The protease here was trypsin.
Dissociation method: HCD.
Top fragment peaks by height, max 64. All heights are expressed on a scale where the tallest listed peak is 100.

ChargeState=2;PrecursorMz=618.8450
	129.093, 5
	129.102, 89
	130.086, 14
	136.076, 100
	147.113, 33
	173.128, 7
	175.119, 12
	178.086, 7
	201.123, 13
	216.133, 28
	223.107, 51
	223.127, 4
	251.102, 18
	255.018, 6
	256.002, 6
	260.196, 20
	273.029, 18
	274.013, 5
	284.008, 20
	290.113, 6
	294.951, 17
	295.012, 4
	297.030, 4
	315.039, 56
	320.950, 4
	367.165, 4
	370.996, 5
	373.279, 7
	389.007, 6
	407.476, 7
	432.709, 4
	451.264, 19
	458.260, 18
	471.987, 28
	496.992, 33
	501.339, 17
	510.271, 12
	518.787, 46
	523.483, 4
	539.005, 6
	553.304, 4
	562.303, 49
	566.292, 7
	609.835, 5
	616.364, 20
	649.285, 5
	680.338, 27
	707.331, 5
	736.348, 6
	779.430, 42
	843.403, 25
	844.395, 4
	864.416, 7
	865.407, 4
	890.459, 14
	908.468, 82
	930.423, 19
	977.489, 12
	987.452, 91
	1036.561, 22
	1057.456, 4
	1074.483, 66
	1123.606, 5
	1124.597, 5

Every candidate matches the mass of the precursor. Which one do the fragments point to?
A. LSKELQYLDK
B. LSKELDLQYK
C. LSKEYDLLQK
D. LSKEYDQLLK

D fits best.

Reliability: 99%
Peak identities: 147.113 -> y1; 260.196 -> y2; 373.279 -> y3; 501.339 -> y4; 616.364 -> y5; 779.430 -> y6; 908.468 -> y7; 1036.561 -> y8; 518.787 -> y8++; 1123.606 -> y9; 562.303 -> y9++; 201.123 -> b2; 458.260 -> b4; 736.348 -> b6; 864.416 -> b7; 432.709 -> b7++; 977.489 -> b8; 129.102 -> y1-H2O; 130.086 -> y1-NH3; 890.459 -> y7-H2O; 510.271 -> y8-NH3++; 553.304 -> y9-H2O++; 173.128 -> a2; 609.835 -> precursor-H2O++; 216.133 -> int. SK; 136.076 -> immonium Y